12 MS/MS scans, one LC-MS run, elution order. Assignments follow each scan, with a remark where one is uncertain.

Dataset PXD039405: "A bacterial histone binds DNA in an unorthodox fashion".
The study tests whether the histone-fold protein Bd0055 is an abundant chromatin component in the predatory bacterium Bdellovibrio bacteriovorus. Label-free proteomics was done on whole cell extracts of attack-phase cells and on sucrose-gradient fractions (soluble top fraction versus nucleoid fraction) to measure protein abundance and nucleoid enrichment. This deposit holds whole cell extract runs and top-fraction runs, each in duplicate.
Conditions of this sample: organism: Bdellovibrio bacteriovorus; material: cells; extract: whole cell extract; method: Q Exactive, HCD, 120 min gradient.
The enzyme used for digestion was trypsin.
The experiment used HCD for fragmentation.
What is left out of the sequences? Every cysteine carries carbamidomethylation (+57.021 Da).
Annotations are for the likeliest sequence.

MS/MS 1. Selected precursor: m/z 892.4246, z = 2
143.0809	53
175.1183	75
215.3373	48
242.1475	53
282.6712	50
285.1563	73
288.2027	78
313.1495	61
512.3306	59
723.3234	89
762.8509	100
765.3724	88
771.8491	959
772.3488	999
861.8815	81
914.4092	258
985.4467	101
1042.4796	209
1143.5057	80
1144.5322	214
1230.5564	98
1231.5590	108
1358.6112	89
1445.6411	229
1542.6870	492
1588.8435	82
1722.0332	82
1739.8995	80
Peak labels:
y1 +R: 175.1183
y2 +L: 288.2027
y7: 914.4092
y8 +A: 985.4467
y9 +G: 1042.4796
y10 +T: 1143.5057
y11 +S: 1230.5564
y13 +GA: 1358.6112
y14 +S: 1445.6411
y14^2: 723.3234
y15 +P: 1542.6870
y15^2: 771.8491
b2 +AA: 143.0809
b3 +V: 242.1475
y15-H2O^2: 762.8509
internal PSGA: 313.1495
y15^2 13C: 772.3488
y11 13C: 1231.5590
Match: AAVPSGASTGAHEACELR (prob. 0.99)
PTMs: only the fixed ones
Molecular formula: C72H118N24O27S
Calculated monoisotopic mass: 1782.8319 Da
Backbone bonds with an ion: 11 of 17
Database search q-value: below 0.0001

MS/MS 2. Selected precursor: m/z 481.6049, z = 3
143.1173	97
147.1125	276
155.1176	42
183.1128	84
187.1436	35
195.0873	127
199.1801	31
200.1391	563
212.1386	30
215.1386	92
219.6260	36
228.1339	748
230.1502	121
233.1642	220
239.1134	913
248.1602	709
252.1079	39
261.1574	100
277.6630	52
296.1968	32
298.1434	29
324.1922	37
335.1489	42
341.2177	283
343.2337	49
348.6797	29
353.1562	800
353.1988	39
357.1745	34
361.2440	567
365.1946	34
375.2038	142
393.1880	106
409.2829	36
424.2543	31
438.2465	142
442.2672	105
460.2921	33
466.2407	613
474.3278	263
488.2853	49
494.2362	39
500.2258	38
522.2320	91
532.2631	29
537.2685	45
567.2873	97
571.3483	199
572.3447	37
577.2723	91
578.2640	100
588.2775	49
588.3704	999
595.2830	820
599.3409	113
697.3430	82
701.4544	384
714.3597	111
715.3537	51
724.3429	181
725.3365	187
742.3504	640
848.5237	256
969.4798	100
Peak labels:
y1 +K: 147.1125
y2 +T: 248.1602
y3 +L: 361.2440
y4 +I: 474.3278
y5 +N: 588.3704
y6 +I: 701.4544
y7 +F: 848.5237
b2 +TH: 239.1134
b3 +N: 353.1562
b4 +L: 466.2407
b5 +E: 595.2830
b5^2: 298.1434
b6 +F: 742.3504
b8 +IN: 969.4798
y2-H2O: 230.1502
y3-H2O: 343.2337
y5-NH3: 571.3483
b3-H2O: 335.1489
b5-H2O: 577.2723
b6-H2O: 724.3429
a4: 438.2465
a5: 567.2873
a6: 714.3597
internal LT-CO: 187.1436
internal NL-CO: 200.1391
internal LT: 215.1386
internal NL: 228.1339
internal FI-CO: 233.1642
internal HN: 252.1079
internal FI: 261.1574
internal INI: 341.2177
internal NLE: 357.1745
internal HNL: 365.1946
internal FIN: 375.2038
internal NILT: 442.2672
internal FINI: 488.2853
internal HNLE: 494.2362
Match: THNLEFINILTK (prob. 0.99)
PTMs: none
Molecular formula: C66H107N17O19
Calculated monoisotopic mass: 1441.7929 Da
Backbone bonds with an ion: 10 of 11
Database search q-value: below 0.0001

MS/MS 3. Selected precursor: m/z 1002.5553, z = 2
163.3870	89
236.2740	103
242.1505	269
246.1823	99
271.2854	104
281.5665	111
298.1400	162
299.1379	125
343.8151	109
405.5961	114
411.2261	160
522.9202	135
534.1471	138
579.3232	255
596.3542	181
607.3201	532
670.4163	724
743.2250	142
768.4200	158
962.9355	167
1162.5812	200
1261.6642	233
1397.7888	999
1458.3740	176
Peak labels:
y2 +VK: 246.1823
y13: 1397.7888
b2 +LQ: 242.1505
b5 +VEH: 607.3201
b10: 1162.5812
b11 +V: 1261.6642
a5: 579.3232
Match: LQVEHPVTEEVLGVDLVK (prob. 0.90)
PTMs: none
Molecular formula: C90H150N22O29
Calculated monoisotopic mass: 2003.0939 Da
Backbone bonds with an ion: 5 of 17
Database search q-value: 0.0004

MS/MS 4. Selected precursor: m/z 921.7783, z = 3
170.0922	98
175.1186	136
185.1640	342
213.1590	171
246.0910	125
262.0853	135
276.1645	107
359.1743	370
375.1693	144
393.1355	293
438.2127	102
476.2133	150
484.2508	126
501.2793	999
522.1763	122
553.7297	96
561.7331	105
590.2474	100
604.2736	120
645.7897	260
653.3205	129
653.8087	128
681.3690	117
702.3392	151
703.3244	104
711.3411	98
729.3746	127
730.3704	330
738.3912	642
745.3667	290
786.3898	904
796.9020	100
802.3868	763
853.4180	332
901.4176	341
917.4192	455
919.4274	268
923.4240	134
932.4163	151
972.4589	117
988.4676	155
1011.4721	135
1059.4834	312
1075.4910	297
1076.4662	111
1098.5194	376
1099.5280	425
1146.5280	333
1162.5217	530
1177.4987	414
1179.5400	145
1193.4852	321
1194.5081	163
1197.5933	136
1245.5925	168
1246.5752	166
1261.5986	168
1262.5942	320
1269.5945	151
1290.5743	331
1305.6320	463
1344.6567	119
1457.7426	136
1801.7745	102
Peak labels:
y1 +R: 175.1186
y2 +T: 276.1645
y4 +PQ: 501.2793
y6 +PM(ox): 745.3667
y7 +G: 802.3868
y8 +D: 917.4192
y9 +A: 988.4676
y10 +S: 1075.4910
y11 +S: 1162.5217
y12 +V: 1261.5986
b2 +NM(ox): 262.0853
b3 +I: 375.1693
b4 +T: 476.2133
b6 +GA: 604.2736
b12: 1177.4987
b13 +I: 1290.5743
y4-NH3: 484.2508
y6-CH4SO: 681.3690
y7-CH4SO: 738.3912
y8-CH4SO: 853.4180
y11-CH4SO: 1098.5194
y12-CH4SO: 1197.5933
y19-NH3^2: 972.4589
a13: 1262.5942
y11-CH4SO 13C: 1099.5280
Match: NM(ox)ITGAAQMDGAILVVSSADGPM(ox)PQTR (prob. 0.55); or NM(ox)ITGAAQM(ox)DGAILVVSSADGPMPQTR (prob. 0.40)

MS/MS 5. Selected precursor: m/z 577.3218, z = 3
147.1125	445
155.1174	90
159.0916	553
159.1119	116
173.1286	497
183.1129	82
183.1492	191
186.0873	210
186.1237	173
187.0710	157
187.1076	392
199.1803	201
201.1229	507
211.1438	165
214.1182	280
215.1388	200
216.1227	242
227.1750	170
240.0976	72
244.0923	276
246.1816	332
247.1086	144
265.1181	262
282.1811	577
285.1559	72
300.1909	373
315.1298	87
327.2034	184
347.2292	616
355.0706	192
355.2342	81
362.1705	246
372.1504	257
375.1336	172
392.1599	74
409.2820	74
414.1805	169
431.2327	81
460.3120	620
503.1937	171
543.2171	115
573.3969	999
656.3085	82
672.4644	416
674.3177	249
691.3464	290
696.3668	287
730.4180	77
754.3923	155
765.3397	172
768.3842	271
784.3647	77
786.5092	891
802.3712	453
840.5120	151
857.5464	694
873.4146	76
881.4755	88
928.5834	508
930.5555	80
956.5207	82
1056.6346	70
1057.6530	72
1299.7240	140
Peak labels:
y1 +K: 147.1125
y2 +V: 246.1816
y3 +T: 347.2292
y4 +L: 460.3120
y5 +L: 573.3969
y6 +V: 672.4644
y7 +N: 786.5092
y8 +A: 857.5464
y9 +A: 928.5834
y10 +Q: 1056.6346
y13 +GGE: 1299.7240
b2 +IS: 201.1229
b3 +V: 300.1909
b4 +M: 431.2327
b7 +GGE: 674.3177
b8 +Q: 802.3712
b9 +A: 873.4146
y8-NH3: 840.5120
b2-H2O: 183.1129
b3-H2O: 282.1811
b7-H2O: 656.3085
b8-H2O: 784.3647
a2: 173.1286
internal SV-CO: 159.1119
internal AN: 186.0873
internal NV-CO: 186.1237
internal GE: 187.0710
internal SV: 187.1076
internal LL-CO: 199.1803
internal NV: 214.1182
internal LT: 215.1388
internal LL: 227.1750
internal GGE: 244.0923
internal ANV: 285.1559
internal GEQ: 315.1298
internal NVL: 327.2034
internal GGEQ: 372.1504
internal MGGE: 375.1336
Match: ISVMGGEQAANVLLTVK (prob. 0.99)
PTMs: none
Molecular formula: C75H132N20O24S
Calculated monoisotopic mass: 1728.9444 Da
Backbone bonds with an ion: 13 of 16
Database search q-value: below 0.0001

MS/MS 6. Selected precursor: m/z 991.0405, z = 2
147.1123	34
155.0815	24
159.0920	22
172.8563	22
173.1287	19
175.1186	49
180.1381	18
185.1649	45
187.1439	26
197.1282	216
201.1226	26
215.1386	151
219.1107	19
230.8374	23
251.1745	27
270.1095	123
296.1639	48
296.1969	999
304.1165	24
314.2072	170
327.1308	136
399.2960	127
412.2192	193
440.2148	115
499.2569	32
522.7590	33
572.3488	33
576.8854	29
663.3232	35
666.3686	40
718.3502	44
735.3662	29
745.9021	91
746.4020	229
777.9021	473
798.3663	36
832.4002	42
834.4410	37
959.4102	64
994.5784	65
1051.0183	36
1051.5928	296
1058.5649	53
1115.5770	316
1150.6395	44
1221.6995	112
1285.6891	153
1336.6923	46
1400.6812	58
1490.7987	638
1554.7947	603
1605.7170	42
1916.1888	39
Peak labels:
y1 +R: 175.1186
y5: 572.3488
y9: 1058.5649
y10 +G: 1115.5770
y12 +GI: 1285.6891
y15 +PGD: 1554.7947
y15^2: 777.9021
y16^2 +I: 834.4410
b2 +LT: 215.1386
b3 +V: 314.2072
y10-CH4SO: 1051.5928
y12-CH4SO: 1221.6995
y15-CH4SO: 1490.7987
y15-CH4SO^2: 745.9021
b2-H2O: 197.1282
b3-H2O: 296.1969
a2: 187.1439
internal PG: 155.0815
internal TV-CO: 173.1287
internal TV: 201.1226
internal PGD: 270.1095
internal PGDG: 327.1308
internal PGDGI: 440.2148
Match: LTVIPGDGIGPEIM(ox)AQVVR (prob. 0.90)
PTMs: oxidation on M14
Molecular formula: C87H149N23O27S
Calculated monoisotopic mass: 1980.0714 Da
Backbone bonds with an ion: 8 of 18
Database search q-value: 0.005

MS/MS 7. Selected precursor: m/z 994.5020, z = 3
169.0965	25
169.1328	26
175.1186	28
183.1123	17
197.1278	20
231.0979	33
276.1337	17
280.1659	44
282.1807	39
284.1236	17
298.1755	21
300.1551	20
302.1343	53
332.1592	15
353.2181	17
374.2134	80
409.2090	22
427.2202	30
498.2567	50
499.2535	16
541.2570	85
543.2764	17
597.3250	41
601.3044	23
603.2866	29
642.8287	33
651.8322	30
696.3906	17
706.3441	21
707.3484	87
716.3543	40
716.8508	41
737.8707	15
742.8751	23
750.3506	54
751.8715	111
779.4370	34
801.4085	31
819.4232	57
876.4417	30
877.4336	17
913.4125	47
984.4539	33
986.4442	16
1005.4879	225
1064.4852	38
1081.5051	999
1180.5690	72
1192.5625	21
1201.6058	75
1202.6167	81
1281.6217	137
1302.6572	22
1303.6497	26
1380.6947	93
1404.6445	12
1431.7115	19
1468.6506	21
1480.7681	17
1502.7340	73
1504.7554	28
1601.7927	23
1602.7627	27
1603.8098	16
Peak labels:
y1 +R: 175.1186
y3 +AQ: 374.2134
y5 +ND: 603.2866
y6 +F: 750.3506
y7 +Y: 913.4125
y8 +A: 984.4539
y9 +P: 1081.5051
y9^2: 541.2570
y10 +V: 1180.5690
y11 +T: 1281.6217
y12 +V: 1380.6947
b5: 543.2764
b6 +Y: 706.3441
b7 +L: 819.4232
b8 +G: 876.4417
b9 +E: 1005.4879
b11 +PV: 1201.6058
b11^2: 601.3044
b12 +T: 1302.6572
b12^2: 651.8322
b13 +E: 1431.7115
b13^2: 716.3543
b14 +A: 1502.7340
b14^2: 751.8715
b15 +V: 1601.7927
b15^2: 801.4085
y9-NH3: 1064.4852
b3-NH3: 282.1807
b12-H2O^2: 642.8287
b13-H2O^2: 707.3484
b14-H2O^2: 742.8751
internal PA: 169.0965
internal PV-CO: 169.1328
internal PV: 197.1278
internal TE: 231.0979
internal PVT-H2O: 280.1659
internal GEP: 284.1236
internal PVT: 298.1755
internal VAE: 300.1551
internal TEA: 302.1343
internal PAY: 332.1592
internal EPVT: 427.2202
internal PVTEA: 498.2567
internal PVTEAV: 597.3250
b13^2 13C: 716.8508
b11 13C: 1202.6167
b12 13C: 1303.6497
Match: KVAEDYLGEPVTEAVVTVPAYFNDAQR (prob. 0.99)
PTMs: none
Molecular formula: C134H205N33O44
Calculated monoisotopic mass: 2980.4818 Da
Backbone bonds with an ion: 19 of 26
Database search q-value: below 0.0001

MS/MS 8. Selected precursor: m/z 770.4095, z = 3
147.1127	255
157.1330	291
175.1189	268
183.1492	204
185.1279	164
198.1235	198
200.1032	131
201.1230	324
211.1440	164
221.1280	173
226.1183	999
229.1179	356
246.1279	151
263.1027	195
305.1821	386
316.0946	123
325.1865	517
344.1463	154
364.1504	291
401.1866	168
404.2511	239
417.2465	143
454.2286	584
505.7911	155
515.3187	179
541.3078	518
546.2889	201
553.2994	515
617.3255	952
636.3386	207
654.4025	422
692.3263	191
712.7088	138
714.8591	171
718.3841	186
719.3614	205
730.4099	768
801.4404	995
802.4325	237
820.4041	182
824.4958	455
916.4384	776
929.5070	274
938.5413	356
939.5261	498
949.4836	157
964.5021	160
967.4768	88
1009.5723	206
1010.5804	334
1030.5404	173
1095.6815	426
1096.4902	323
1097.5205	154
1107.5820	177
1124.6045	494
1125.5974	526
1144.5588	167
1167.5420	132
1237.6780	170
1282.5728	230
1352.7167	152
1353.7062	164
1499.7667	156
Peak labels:
y1 +K: 147.1127
y3 +SA: 305.1821
y4 +V: 404.2511
y5 +H: 541.3078
y6 +L: 654.4025
y8 +GI: 824.4958
y9 +N: 938.5413
y10 +A: 1009.5723
y11 +D: 1124.6045
y12 +I: 1237.6780
y13 +D: 1352.7167
y14 +F: 1499.7667
y18^2: 964.5021
y2-NH3: 201.1230
y11-NH3: 1107.5820
internal VPQ: 325.1865
internal DID: 344.1463
internal TFD: 364.1504
internal PQVE: 454.2286
internal PQVEV: 553.2994
Match: GVPQVEVTFDIDANGILHVSAK (prob. 0.99)
PTMs: none
Molecular formula: C103H165N27O33
Calculated monoisotopic mass: 2308.2063 Da
Backbone bonds with an ion: 13 of 21
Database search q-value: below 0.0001
Probable co-eluting peptide: AIYFHSTFEADTQAIAELER/3 at m/z 771.38, with y1 175.1189, b2 185.1279, y3 417.2465, y4 546.2889, y5 617.3255, y6 730.4099, y7 801.4404, y8 929.5070, b10 1167.5420, b11 1282.5728

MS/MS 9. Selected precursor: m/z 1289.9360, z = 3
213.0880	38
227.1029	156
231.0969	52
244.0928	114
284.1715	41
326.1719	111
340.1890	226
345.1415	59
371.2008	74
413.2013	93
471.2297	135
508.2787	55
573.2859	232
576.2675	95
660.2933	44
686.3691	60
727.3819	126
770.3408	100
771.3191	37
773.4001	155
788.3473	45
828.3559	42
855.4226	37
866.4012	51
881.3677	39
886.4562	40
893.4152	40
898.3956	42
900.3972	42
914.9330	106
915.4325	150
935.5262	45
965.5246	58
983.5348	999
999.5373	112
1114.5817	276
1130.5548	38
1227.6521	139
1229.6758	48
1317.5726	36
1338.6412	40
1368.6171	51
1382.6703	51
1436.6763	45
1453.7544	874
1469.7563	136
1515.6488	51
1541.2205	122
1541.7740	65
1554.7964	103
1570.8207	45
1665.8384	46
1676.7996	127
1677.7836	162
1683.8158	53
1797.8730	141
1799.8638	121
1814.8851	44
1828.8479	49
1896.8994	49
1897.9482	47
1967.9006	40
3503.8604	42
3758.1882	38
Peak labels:
y2 +HK: 284.1715
y3 +S: 371.2008
y5 +AM: 573.2859
y6 +I: 686.3691
y7 +S: 773.4001
y9 +PL: 983.5348
y10 +M: 1114.5817
y11 +L: 1227.6521
y13 +PE: 1453.7544
y13^2: 727.3819
y14 +T: 1554.7964
y15 +E: 1683.8158
y16 +N: 1797.8730
b2 +ET: 231.0969
b6: 660.2933
b7 +Q: 788.3473
y9-H2O: 965.5246
y15-H2O: 1665.8384
b2-H2O: 213.0880
b3-H2O: 326.1719
b4-H2O: 413.2013
b7-H2O: 770.3408
b7-NH3: 771.3191
b9-H2O: 898.3956
b14-H2O: 1368.6171
b15-H2O: 1515.6488
internal PE: 227.1029
internal DQ: 244.0928
internal PEL: 340.1890
internal NET: 345.1415
internal PELM: 471.2297
Match: ETLSDNQGAGDQGLM(ox)FGYAVNETPELMPLSIAMSHK (prob. 0.90)
PTMs: oxidation on M15
Molecular formula: C165H259N43O58S3
Calculated monoisotopic mass: 3866.7801 Da
Backbone bonds with an ion: 15 of 35
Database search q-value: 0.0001

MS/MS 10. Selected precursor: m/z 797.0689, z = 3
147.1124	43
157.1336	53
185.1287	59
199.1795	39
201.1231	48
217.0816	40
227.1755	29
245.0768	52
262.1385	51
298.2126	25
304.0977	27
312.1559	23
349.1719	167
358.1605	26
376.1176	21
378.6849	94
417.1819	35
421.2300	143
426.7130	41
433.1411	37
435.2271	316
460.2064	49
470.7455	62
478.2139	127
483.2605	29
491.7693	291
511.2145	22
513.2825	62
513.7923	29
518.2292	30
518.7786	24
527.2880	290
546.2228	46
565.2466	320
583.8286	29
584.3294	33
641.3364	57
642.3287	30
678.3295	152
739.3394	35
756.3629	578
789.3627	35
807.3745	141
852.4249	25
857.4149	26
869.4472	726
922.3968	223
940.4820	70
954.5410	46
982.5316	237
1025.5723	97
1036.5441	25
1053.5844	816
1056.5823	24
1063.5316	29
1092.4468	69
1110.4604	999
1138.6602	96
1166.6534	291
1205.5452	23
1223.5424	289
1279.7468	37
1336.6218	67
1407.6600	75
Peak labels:
y1 +K: 147.1124
y2 +D: 262.1385
y3 +S: 349.1719
y4 +E: 478.2139
y5 +S: 565.2466
y6 +L: 678.3295
y7 +E: 807.3745
y8 +D: 922.3968
y10 +GM: 1110.4604
y11 +L: 1223.5424
y12 +I: 1336.6218
y13 +A: 1407.6600
b4: 513.2825
b5 +Q: 641.3364
b6 +D: 756.3629
b6^2: 378.6849
b7 +I: 869.4472
b7^2: 435.2271
b8 +I: 982.5316
b8^2: 491.7693
b9^2 +A: 527.2880
b10 +I: 1166.6534
b10^2: 583.8286
b11 +L: 1279.7468
y4-H2O: 460.2064
y7-H2O: 789.3627
y10-H2O: 1092.4468
y11-H2O: 1205.5452
b6-NH3: 739.3394
b7-NH3: 852.4249
b7-NH3^2: 426.7130
b8-NH3^2: 483.2605
b9-NH3: 1036.5441
b9-NH3^2: 518.7786
a8: 954.5410
a10: 1138.6602
internal IA-CO: 157.1336
internal IA: 185.1287
internal II-CO: 199.1795
internal LS: 201.1231
internal SE: 217.0816
internal II: 227.1755
internal DE: 245.0768
internal IIA: 298.2126
internal GMD: 304.0977
internal DEL: 358.1605
internal MDE: 376.1176
internal LGMD: 417.1819
internal GMDE: 433.1411
b10^2 13C: 584.3294
Match: NRELQDIIAILGMDELSESDK (prob. 0.99)
PTMs: none
Molecular formula: C100H169N27O38S
Calculated monoisotopic mass: 2388.1843 Da
Backbone bonds with an ion: 16 of 20
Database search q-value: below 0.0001

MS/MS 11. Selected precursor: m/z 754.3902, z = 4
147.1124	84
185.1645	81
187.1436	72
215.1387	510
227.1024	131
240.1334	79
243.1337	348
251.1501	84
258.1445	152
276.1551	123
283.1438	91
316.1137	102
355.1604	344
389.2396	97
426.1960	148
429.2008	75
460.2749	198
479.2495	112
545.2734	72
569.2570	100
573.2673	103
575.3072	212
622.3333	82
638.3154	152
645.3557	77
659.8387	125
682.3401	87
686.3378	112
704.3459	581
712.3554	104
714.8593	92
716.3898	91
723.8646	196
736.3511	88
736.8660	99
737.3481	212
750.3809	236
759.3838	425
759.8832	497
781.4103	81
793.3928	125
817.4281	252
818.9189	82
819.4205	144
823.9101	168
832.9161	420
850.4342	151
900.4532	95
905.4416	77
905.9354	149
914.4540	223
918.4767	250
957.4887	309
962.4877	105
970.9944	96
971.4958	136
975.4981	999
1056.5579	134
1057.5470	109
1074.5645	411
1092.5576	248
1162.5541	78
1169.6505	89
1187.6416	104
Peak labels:
y1 +K: 147.1124
y2 +E: 276.1551
y3 +I: 389.2396
y4 +A: 460.2749
y5 +D: 575.3072
y6 +E: 704.3459
y7 +I: 817.4281
y8 +T: 918.4767
y9 +G: 975.4981
y10 +V: 1074.5645
y11 +L: 1187.6416
b2 +EI: 243.1337
b10: 1092.5576
b12^2 +PE: 659.8387
b13^2 +Q: 723.8646
b14^2 +A: 759.3838
b15^2 +F: 832.9161
b16^2 +Y: 914.4540
b17^2 +L: 970.9944
y2-H2O: 258.1445
y6-H2O: 686.3378
y9-H2O: 957.4887
y9-H2O^2: 479.2495
y10-H2O: 1056.5579
y10-NH3: 1057.5470
y11-H2O: 1169.6505
b13-H2O^2: 714.8593
b14-H2O^2: 750.3809
b15-H2O^2: 823.9101
b16-H2O^2: 905.4416
b16-NH3^2: 905.9354
a2: 215.1387
internal PE: 227.1024
internal EDA: 316.1137
internal PEQ: 355.1604
internal PEQA: 426.1960
internal IEDA: 429.2008
internal PEQAF: 573.2673
b14^2 13C: 759.8832
b17^2 13C: 971.4958
Match: EILDGKHDALPEQAFYLVGTIEDAIEK (prob. 0.99)
PTMs: none
Molecular formula: C136H212N32O45
Calculated monoisotopic mass: 3013.5284 Da
Backbone bonds with an ion: 17 of 26
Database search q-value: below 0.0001

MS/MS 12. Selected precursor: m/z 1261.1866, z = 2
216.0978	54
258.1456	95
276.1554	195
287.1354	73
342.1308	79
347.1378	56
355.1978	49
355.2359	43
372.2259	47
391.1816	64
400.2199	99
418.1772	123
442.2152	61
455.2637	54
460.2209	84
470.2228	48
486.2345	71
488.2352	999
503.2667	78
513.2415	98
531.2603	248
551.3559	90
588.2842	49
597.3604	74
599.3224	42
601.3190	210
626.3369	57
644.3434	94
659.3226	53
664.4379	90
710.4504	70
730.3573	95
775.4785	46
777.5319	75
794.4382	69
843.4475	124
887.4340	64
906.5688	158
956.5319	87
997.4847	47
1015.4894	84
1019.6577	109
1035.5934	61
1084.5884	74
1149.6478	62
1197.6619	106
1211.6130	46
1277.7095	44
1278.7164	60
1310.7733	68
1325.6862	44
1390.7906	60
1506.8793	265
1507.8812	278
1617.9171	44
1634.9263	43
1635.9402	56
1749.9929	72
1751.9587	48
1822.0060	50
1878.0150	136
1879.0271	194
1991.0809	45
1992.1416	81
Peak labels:
y2 +EK: 276.1554
y3 +D: 391.1816
y4 +P: 488.2352
y5 +I: 601.3190
y6 +E: 730.3573
y7 +L: 843.4475
y8 +L: 956.5319
y9 +Q: 1084.5884
y10 +L: 1197.6619
y13 +PVI: 1506.8793
y14 +Q: 1634.9263
y17 +GAD: 1878.0150
b5: 400.2199
b6 +M: 531.2603
b7 +L: 644.3434
b10 +GAD: 887.4340
b11 +Q: 1015.4894
b13 +PV: 1211.6130
y2-H2O: 258.1456
y4-H2O: 470.2228
y14-NH3: 1617.9171
b7-H2O: 626.3369
b11-H2O: 997.4847
a5: 372.2259
a6: 503.2667
internal ASG: 216.0978
internal ASGA: 287.1354
internal PDE: 342.1308
internal SGAM: 347.1378
internal ILQ: 355.2359
internal PVILQ: 551.3559
internal PVILQL: 664.4379
y13 13C: 1507.8812
y14 13C: 1635.9402
y17 13C: 1879.0271
Match: IASGAMLGADQPVILQLLEIPDEK (prob. 0.99)
PTMs: none
Molecular formula: C112H189N27O36S
Calculated monoisotopic mass: 2520.3509 Da
Backbone bonds with an ion: 15 of 23
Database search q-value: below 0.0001